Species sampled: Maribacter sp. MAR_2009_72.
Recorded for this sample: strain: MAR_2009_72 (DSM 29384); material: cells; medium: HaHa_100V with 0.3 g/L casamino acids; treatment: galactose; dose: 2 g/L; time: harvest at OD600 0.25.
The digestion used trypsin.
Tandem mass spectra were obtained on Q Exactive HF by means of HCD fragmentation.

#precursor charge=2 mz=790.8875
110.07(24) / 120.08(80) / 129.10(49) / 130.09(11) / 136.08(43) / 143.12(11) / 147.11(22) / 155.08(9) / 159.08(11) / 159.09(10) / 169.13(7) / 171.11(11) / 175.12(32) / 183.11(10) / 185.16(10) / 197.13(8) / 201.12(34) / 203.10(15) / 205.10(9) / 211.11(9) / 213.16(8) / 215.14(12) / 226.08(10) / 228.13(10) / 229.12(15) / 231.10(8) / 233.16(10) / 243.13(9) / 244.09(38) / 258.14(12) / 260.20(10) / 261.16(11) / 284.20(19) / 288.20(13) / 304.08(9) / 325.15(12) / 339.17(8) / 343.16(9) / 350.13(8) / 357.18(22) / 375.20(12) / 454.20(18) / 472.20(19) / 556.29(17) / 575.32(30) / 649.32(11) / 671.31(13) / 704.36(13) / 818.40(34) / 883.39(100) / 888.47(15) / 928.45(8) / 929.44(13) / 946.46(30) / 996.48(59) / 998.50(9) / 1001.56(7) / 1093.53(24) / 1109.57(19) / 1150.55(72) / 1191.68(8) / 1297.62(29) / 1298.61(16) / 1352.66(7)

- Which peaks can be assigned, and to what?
  175.12 (y1), 556.29 (y4), 671.31 (y5), 883.39 (y7), 996.48 (y8), 1109.57 (y9), 1352.66 (y11), 229.12 (b2), 343.16 (b3), 472.20 (b4), 211.11 (b2-18), 325.15 (b3-18), 454.20 (b4-18), 201.12 (a2), 339.17 (internal NEI-18), 350.13 (internal DSF), 357.18 (internal NEI), 120.08 (imm(F))

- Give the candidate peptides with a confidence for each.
  EVNEILPDDSFFR
Probability correct: 90%